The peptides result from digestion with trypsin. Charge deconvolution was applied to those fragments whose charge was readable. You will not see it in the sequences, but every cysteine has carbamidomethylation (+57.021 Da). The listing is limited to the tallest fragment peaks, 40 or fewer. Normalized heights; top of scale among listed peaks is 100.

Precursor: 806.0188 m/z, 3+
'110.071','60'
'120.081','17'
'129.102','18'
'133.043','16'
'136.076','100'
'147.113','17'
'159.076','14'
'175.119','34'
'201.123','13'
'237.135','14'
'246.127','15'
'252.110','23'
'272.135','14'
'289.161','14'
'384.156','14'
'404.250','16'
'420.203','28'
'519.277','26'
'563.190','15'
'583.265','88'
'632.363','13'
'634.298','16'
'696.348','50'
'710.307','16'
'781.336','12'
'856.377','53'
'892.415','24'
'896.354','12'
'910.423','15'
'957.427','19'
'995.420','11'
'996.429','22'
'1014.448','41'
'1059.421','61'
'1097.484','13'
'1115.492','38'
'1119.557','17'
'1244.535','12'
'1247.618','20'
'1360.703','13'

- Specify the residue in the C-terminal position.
  Arginine (R)

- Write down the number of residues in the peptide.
  19 residues in total.

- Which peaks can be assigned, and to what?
  175.12: y1+ | 289.16: y2+ | 420.20: y3+ | 583.27: y4+ | 696.35: y5+ | 856.38: y6+ | 957.43: y7+ | 1014.45: y8+ | 1115.49: y9+ | 1244.54: y10+ | 384.16: b3+ | 634.30: b5+ | 781.34: b6+ | 1059.42: b8+ | 272.14: y2-NH3+ | 996.43: y8-H2O+ | 1097.48: y9-H2O+ | 995.42: b8-CH4SO+ | 159.08: internal TG | 563.19: internal HM(+15.99)YD | 110.07: immonium H | 133.04: immonium C(cam) | 136.08: immonium Y

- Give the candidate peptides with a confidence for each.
  YGYIHM(+15.99)YDIETGTCIYMNR (very high)